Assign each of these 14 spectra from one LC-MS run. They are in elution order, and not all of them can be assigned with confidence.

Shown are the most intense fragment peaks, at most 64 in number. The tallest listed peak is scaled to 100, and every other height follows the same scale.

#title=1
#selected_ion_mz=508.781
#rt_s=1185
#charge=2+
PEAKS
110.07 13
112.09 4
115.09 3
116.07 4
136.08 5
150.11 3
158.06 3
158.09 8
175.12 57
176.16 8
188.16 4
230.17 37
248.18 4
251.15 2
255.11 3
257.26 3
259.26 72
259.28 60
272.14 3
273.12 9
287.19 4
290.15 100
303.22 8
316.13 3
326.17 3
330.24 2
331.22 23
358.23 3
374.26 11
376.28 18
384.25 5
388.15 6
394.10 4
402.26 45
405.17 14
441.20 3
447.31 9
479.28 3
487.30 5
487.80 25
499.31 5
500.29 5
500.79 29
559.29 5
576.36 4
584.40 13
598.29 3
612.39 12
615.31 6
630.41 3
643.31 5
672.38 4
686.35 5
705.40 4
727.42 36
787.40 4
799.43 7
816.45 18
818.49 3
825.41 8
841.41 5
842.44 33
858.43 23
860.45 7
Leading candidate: (+229.16)-TAPLN(+0.98)DR (0.99)
Fragment ions:
- y1, 175.12
- y2, 290.15
- y3, 405.17
- y5, 615.31
- y6, 686.35
- b1, 331.22
- b2, 402.26
- b3, 499.31
- b4, 612.39
- b5, 727.42
- b6, 842.44
- y1-NH3, 158.09
- y2-H2O, 272.14
- y2-NH3, 273.12
- y3-NH3, 388.15
- y5-NH3, 598.29
- b2-H2O, 384.25
- a1, 303.22
- a2, 374.26
- a4, 584.40
- int. PLN(+0.98), 326.17
- int. PLN(+0.98)D, 441.20
- R-NH3 immonium, 112.09
- whole tag, 230.17

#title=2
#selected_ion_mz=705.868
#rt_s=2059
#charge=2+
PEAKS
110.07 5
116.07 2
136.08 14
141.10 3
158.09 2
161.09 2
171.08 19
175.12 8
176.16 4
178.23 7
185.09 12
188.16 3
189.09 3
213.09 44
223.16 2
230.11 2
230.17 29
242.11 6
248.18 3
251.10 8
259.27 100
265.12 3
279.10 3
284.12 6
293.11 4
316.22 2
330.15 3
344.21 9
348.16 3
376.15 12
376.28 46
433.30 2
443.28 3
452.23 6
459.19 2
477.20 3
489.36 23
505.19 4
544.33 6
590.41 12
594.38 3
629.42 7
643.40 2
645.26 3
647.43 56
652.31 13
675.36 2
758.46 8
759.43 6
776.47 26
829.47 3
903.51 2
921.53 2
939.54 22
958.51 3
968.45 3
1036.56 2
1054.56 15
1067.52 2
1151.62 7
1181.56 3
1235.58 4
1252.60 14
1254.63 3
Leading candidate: (+229.16)-NVTVDAENYR as its M+1 isotope (0.90)
Fragment ions:
- y1, 175.12
- y3, 452.23
- y5, 652.31
- b1, 344.21
- b2, 443.28
- b3, 544.33
- b4, 643.40
- b6, 829.47
- b7, 958.51
- y1-NH3, 158.09
- a1, 316.22
- Y immonium, 136.08
- whole tag, 230.17

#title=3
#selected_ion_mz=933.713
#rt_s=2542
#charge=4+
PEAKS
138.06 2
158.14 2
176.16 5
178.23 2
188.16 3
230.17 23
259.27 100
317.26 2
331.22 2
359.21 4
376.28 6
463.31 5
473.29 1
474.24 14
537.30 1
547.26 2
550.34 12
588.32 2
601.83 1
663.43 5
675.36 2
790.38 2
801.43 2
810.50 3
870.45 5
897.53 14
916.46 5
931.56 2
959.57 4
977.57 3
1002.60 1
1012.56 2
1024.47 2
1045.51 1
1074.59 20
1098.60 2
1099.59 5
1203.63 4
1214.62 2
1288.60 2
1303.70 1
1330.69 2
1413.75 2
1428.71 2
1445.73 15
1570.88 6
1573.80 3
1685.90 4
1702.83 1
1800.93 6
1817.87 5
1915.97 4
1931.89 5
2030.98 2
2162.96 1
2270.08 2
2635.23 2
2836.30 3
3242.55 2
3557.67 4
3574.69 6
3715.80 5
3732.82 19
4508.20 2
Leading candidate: (+229.16)-EDQK(+229.16)NEQN(+0.98)QEDNNDK(+229.16)DSN(+0.98)SFISSK(+229.16) (0.85); alternatively (+229.16)-EDQK(+229.16)N(+0.98)EQNQEDNNDK(+229.16)DSN(+0.98)SFISSK(+229.16) (0.10)
The site of the modification is ambiguous.
Fragment ions (first sequence):
- y1, 376.28
- y2, 463.31
- y3, 550.34
- y4, 663.43
- y5, 810.50
- y6, 897.53
- y7, 1012.56
- y8, 1099.59
- y9, 1214.62
- y12, 1800.93
- b1, 359.21
- b2, 474.24
- b4, 959.57
- b5++, 537.30
- b6++, 601.83
- b7, 1330.69
- b8, 1445.73
- b9, 1573.80
- b10, 1702.83
- b11, 1817.87
- b12, 1931.89
- y16-NH3, 2270.08
- b8-NH3, 1428.71
- a1, 331.22
- a4, 931.56
- int. DK(+229.16)D, 588.32
- int. DK(+229.16)DS, 675.36
- whole tag, 230.17

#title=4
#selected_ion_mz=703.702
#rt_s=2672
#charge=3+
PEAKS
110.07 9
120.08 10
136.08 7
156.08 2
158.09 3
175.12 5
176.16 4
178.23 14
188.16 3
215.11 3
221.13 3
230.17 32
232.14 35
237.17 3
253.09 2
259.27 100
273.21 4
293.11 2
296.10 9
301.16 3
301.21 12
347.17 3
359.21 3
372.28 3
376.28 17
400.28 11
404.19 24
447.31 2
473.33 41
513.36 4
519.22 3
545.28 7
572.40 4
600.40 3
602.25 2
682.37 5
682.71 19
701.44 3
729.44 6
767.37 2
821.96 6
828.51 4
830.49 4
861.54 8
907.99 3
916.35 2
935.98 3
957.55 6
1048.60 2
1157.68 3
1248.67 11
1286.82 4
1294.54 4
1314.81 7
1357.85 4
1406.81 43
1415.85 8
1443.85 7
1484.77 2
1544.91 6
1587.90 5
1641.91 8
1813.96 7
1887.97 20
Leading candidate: (+229.16)-AVISEVEK(+229.16)EM(+15.99)N(+0.98)GDGR (0.90)
Fragment ions:
- y1, 175.12
- y2, 232.14
- y3, 347.17
- y4, 404.19
- y5, 519.22
- b1, 301.21
- b2, 400.28
- b3, 513.36
- b4, 600.40
- b5, 729.44
- b6, 828.51
- b7, 957.55
- b8, 1314.81
- b9, 1443.85
- y1-NH3, 158.09
- y2-NH3, 215.11
- y6-CH4SO, 602.25
- b11-CH4SO, 1641.91
- b13-CH4SO, 1813.96
- a1, 273.21
- a2, 372.28
- a4, 572.40
- a5, 701.44
- a8, 1286.82
- a9, 1415.85
- parent-CH4SO+++, 682.37
- whole tag, 230.17

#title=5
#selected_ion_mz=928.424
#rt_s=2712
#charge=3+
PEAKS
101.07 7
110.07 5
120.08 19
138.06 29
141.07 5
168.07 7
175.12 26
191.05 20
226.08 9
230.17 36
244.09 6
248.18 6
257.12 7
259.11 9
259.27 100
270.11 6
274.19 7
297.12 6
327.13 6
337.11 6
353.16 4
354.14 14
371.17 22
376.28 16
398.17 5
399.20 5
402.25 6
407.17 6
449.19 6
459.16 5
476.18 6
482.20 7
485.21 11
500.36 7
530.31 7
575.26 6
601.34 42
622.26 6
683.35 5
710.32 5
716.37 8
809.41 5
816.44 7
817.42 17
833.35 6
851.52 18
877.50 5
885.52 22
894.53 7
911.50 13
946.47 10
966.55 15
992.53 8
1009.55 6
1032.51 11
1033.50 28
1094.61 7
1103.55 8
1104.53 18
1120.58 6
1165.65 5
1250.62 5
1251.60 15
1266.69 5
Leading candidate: QNQQSAAGQGQFGTEFASETDAQQVR (0.90)
Fragment ions:
- y1, 175.12
- y2, 274.19
- y3, 402.25
- y4, 530.31
- y5, 601.34
- y6, 716.37
- y7, 817.42
- y8, 946.47
- y9, 1033.50
- y10, 1104.53
- y11, 1251.60
- b3, 371.17
- b2-NH3, 226.08
- b3-H2O, 353.16
- b3-NH3, 354.14
- b4-NH3, 482.20
- b7-H2O, 710.32
- a1, 101.07
- int. AGQ, 257.12
- F immonium, 120.08

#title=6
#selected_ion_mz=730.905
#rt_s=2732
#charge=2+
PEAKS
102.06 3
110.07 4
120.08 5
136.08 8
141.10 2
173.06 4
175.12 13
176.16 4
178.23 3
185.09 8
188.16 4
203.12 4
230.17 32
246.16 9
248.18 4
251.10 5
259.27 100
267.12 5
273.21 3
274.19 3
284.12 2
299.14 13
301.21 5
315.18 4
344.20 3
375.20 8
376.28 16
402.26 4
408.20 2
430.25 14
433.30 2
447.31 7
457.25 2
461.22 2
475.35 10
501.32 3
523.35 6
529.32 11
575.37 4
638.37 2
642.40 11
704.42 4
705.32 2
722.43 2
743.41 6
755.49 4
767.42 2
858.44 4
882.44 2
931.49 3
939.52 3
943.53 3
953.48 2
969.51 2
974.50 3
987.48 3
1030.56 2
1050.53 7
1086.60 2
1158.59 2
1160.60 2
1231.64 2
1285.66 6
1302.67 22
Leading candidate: (+229.16)-AEVLLTNDEAR as its M+1 isotope (0.99)
Fragment ions:
- y1, 175.12
- y2, 246.16
- y3, 375.20
- y6, 705.32
- y8, 931.49
- y9, 1030.56
- b1, 301.21
- b2, 430.25
- b3, 529.32
- b4, 642.40
- b5, 755.49
- a1, 273.21
- a2, 402.26
- a3, 501.32
- E immonium, 102.06
- whole tag, 230.17

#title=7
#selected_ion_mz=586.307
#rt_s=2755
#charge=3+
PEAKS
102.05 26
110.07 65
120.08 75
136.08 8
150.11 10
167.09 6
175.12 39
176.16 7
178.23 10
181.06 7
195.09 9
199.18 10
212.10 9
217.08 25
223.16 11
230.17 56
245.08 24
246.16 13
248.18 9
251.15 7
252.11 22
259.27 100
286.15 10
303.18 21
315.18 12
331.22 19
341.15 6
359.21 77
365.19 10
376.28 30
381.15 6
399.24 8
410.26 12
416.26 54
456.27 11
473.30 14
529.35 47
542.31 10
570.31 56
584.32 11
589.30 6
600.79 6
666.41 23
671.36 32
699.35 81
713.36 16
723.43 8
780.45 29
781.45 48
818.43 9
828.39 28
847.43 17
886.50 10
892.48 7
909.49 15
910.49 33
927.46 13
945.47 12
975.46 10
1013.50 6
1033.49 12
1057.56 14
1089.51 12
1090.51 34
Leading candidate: (+229.16)-EPNEFEGGHILGAR as its M+2 isotope (0.99)
Fragment ions:
- y1, 175.12
- y2, 246.16
- y3, 303.18
- y4, 416.26
- y5, 529.35
- y6, 666.41
- y7, 723.43
- y8, 780.45
- y9, 909.49
- b1, 359.21
- b2, 456.27
- b3, 570.31
- b4, 699.35
- b6, 975.46
- b8, 1089.51
- y3-NH3, 286.15
- y4-NH3, 399.24
- a1, 331.22
- a3, 542.31
- a4, 671.36
- int. GH-CO, 167.09
- int. GH, 195.09
- int. PN, 212.10
- int. HI-CO, 223.16
- int. HI, 251.15
- int. GGH, 252.11
- int. PNE, 341.15
- int. GGHI, 365.19
- int. EGGH, 381.15
- E immonium, 102.05
- H immonium, 110.07
- F immonium, 120.08
- whole tag, 230.17
- y8 isotope, 781.45
- y9 isotope, 910.49
- b8 isotope, 1090.51

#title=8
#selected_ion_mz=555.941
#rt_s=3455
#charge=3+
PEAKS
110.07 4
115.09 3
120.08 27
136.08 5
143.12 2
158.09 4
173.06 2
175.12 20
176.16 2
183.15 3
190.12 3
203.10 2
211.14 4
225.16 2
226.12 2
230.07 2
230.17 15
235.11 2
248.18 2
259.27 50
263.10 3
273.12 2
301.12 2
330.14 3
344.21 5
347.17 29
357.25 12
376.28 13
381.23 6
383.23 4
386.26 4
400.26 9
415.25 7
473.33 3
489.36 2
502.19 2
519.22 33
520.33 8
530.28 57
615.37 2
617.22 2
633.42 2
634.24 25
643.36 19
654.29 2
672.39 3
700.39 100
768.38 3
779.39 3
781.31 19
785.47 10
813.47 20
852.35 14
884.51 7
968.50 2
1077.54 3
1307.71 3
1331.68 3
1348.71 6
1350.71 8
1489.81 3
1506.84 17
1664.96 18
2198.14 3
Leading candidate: (+229.16)-NADLGLAFDGDGDR as its M+1 isotope (0.50); alternatively (+229.16)-NADIGLAFDGDGDR as its M+1 isotope (0.50)
The sequence fits with Ile and with Leu.
Fragment ions (first sequence):
- y1, 175.12
- y3, 347.17
- y5, 519.22
- y6, 634.24
- y7, 781.31
- y8, 852.35
- b1, 344.21
- b2, 415.25
- b3, 530.28
- b4, 643.36
- b5, 700.39
- b6, 813.47
- b7, 884.51
- y1-NH3, 158.09
- y2-NH3, 273.12
- y3-NH3, 330.14
- y5-NH3, 502.19
- y6-NH3, 617.22
- a4, 615.37
- a5, 672.39
- a6, 785.47
- int. DG, 173.06
- int. FD-CO, 235.11
- int. FD, 263.10
- F immonium, 120.08
- whole tag, 230.17

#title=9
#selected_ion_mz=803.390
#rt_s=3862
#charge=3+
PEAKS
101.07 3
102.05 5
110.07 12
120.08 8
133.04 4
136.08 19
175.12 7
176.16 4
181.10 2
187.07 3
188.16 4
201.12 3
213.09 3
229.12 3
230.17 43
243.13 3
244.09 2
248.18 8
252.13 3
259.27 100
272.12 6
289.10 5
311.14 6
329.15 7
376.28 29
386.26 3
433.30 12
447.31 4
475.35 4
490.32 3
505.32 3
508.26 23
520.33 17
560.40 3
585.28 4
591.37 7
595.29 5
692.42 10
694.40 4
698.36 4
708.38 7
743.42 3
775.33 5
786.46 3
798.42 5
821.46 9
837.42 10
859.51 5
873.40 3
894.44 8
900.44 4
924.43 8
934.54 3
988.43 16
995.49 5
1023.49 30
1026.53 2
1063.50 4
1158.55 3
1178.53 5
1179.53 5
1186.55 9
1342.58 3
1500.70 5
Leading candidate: (+229.16)-YN(+0.98)SIEGEYC(+57.02)QIETASGK(+229.16) (0.98)
Fragment ions:
- y1, 376.28
- y2, 433.30
- y3, 520.33
- y4, 591.37
- y5, 692.42
- y6, 821.46
- y7, 934.54
- b2, 508.26
- b3, 595.29
- b4, 708.38
- b5, 837.42
- b6, 894.44
- b7, 1023.49
- b8, 1186.55
- a7, 995.49
- a8, 1158.55
- Q immonium, 101.07
- E immonium, 102.05
- C(cam) immonium, 133.04
- Y immonium, 136.08
- whole tag, 230.17

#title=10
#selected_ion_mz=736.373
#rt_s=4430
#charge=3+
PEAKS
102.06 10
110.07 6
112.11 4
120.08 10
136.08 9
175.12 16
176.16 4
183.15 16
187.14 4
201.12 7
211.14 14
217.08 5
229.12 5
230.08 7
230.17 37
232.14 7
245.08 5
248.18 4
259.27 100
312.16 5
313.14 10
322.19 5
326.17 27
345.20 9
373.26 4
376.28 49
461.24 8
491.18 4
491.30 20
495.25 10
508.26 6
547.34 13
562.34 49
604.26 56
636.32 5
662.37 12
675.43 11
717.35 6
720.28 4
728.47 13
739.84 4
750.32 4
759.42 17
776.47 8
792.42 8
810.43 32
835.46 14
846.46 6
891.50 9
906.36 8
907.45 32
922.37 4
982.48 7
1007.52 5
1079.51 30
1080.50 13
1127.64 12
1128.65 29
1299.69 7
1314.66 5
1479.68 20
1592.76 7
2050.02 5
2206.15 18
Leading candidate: (+229.16)-DYQRN(+0.98)GDGGGIDLLEVVR as its M+1 isotope (0.80)
Fragment ions:
- y1, 175.12
- y3, 373.26
- y6, 728.47
- y11, 1127.64
- y13, 1299.69
- b1, 345.20
- b2, 508.26
- b3, 636.32
- b4, 792.42
- b5, 907.45
- b7, 1079.51
- b12++, 739.84
- b17-H2O++, 1007.52
- parent, 2206.15
- E immonium, 102.06
- Y immonium, 136.08
- whole tag, 230.17
- y11 isotope, 1128.65

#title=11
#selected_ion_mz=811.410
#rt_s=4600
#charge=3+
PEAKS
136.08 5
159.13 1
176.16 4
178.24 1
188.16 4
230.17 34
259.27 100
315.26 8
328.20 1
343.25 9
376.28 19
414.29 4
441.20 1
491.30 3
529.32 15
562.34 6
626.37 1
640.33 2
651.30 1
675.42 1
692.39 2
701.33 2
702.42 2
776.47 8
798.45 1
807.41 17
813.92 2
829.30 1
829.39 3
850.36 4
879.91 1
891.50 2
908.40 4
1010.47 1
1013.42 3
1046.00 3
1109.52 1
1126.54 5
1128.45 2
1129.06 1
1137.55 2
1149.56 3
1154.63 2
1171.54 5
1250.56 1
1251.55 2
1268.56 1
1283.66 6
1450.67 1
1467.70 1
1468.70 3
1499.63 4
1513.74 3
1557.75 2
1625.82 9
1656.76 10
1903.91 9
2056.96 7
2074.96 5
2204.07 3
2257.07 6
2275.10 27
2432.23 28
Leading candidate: (+229.16)-LADYDINDEQLDTIADK(+229.16) with a sodium ion in place of a proton (+21.982 Da) (unlocalised) (0.90)
Fragment ions:
- y1, 376.28
- y2, 491.30
- y3, 562.34
- y4, 675.42
- y5, 776.47
- y8, 1154.63
- y9, 1283.66
- y12, 1625.82
- y14, 1903.91
- b1, 343.25
- b2, 414.29
- b3, 529.32
- b4, 692.39
- b5, 807.41
- b8, 1149.56
- b12, 1656.76
- b16, 2056.96
- a1, 315.26
- parent, 2432.23
- Y immonium, 136.08
- whole tag, 230.17

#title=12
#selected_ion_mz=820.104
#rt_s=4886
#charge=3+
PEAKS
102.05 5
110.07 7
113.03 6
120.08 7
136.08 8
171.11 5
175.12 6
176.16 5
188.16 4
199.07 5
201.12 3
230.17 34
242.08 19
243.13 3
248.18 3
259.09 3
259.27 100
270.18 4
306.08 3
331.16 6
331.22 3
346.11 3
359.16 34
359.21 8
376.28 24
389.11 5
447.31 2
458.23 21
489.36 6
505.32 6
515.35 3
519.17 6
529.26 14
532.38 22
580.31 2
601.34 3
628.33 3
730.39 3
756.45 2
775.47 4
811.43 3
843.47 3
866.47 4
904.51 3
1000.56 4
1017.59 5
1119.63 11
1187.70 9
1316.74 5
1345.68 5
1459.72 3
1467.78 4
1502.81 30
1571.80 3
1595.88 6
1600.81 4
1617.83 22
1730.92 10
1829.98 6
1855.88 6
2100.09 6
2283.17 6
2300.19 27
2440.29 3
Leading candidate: (+229.16)-ELEELSAEGVYQEQILK(+229.16) with a sodium ion in place of a proton (+21.982 Da); the site is not settled (0.40)
Fragment ions:
- y1, 376.28
- y2, 489.36
- b1, 359.21
- b3, 601.34
- b4, 730.39
- b5, 843.47
- a1, 331.22
- E immonium, 102.05
- Y immonium, 136.08
- whole tag, 230.17

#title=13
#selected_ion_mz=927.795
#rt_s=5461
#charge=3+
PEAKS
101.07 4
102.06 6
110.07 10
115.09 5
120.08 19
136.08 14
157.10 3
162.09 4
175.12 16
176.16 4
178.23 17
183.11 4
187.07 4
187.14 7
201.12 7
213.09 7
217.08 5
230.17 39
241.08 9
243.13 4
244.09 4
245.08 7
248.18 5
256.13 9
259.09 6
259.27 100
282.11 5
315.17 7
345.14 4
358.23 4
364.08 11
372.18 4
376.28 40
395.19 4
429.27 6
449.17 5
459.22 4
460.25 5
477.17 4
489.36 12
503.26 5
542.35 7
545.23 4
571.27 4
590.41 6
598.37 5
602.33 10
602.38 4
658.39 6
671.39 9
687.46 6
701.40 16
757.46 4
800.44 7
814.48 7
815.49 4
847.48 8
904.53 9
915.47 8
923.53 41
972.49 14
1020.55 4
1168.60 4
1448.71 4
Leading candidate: (+229.16)-QAIEEN(+0.98)GLTFGGEN(+0.98)ADFVVVGIDR (0.95)
Fragment ions:
- y1, 175.12
- y4, 460.25
- y6, 658.39
- y7, 757.46
- y8, 904.53
- y14, 1448.71
- b1, 358.23
- b2, 429.27
- b3, 542.35
- b4, 671.39
- b5, 800.44
- b6, 915.47
- b7, 972.49
- b9-H2O, 1168.60
- Q immonium, 101.07
- E immonium, 102.06
- F immonium, 120.08
- whole tag, 230.17

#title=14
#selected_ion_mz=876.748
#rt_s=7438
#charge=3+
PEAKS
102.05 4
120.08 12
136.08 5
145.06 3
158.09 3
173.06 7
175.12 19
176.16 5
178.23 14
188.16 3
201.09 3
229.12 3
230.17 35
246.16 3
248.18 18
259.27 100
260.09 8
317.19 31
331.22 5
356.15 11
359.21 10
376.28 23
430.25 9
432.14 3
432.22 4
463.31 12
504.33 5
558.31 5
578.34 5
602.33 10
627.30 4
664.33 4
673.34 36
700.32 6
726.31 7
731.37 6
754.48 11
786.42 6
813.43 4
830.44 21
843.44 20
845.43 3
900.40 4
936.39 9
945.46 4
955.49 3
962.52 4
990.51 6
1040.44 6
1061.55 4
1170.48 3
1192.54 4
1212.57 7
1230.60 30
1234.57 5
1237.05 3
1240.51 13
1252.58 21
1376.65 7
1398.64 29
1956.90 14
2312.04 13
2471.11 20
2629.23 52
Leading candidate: (+229.16)-EAQDLGFAEADPTSDVEGLDAAR and a sodium ion in place of a proton (+21.982 Da), position not fixed by the fragments (0.90)
Fragment ions:
- y1, 175.12
- y2, 246.16
- y3, 317.19
- y4, 432.22
- y6, 602.33
- y7, 731.37
- y8, 830.44
- y9, 945.46
- y12, 1230.60
- b1, 359.21
- b2, 430.25
- b3, 558.31
- b4, 673.34
- b5, 786.42
- b6, 843.44
- b7, 990.51
- b8, 1061.55
- b9, 1212.57
- b11, 1398.64
- b20, 2312.04
- y1-NH3, 158.09
- y14-NH3++, 700.32
- a1, 331.22
- a7, 962.52
- E immonium, 102.05
- F immonium, 120.08
- whole tag, 230.17

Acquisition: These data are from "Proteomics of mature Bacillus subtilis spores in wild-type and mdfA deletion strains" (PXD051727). The sample is from Bacillus subtilis PY79. Experimental condition: strain: PY79; material: mature spores; extract: high pH reversed-phase peptide fraction; fraction: 1. The digesting enzyme was trypsin. What were the spectra measured on? Orbitrap Fusion.